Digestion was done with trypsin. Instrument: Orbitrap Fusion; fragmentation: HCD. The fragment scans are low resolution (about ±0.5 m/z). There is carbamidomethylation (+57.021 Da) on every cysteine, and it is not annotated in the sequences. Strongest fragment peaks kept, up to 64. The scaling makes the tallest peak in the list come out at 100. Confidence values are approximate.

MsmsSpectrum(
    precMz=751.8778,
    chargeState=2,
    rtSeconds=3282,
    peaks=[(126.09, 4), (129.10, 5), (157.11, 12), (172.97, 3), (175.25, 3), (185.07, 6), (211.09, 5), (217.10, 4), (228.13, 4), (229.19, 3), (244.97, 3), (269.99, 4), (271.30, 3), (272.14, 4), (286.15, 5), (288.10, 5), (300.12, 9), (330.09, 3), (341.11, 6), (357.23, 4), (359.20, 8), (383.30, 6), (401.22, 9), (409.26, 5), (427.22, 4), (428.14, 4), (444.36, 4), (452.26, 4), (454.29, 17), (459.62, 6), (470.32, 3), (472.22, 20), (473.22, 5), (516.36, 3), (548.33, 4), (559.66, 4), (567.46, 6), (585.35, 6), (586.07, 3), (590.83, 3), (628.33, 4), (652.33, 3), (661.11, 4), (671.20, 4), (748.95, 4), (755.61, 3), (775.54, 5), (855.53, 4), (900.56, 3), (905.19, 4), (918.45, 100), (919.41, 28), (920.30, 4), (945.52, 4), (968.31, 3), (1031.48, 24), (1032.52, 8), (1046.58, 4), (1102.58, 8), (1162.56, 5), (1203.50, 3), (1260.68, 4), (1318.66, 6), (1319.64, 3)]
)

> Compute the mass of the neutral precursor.
1501.741 Da [(m/z − 1.00728) × 2].

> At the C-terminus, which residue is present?
Residue: arginine (R).

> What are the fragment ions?
y(1) +R = 175.25; y(4) +EFP = 548.33; y(8) = 918.45; y(9) +L = 1031.48; y(9)++ = 516.36; y(10) +A = 1102.58; y(12) +DT = 1318.66; b(2) +AI = 185.07; b(3) +D = 300.12; b(4) +T = 401.22; b(5) +A = 472.22; b(6) +L = 585.35; b(4)-H2O = 383.30; b(5)-H2O = 454.29; b(6)-H2O = 567.46; a(2) or y(1)-H2O = 157.11; b(5) isotope = 473.22; y(8) isotope = 919.41; y(9) isotope = 1032.52; y(12) isotope = 1319.64

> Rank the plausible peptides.
AIDTALPSGEEFPR
Confidence: firm, 99%
Runners-up: none close

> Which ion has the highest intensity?
The ion observed at m/z 918.45 is y(8). It represents the last 8 residues (PSGEEFPR), charge 1+.

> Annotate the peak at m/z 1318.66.
The m/z 1318.66 peak is y(12), meaning the last 12 residues (DTALPSGEEFPR), charge 1+.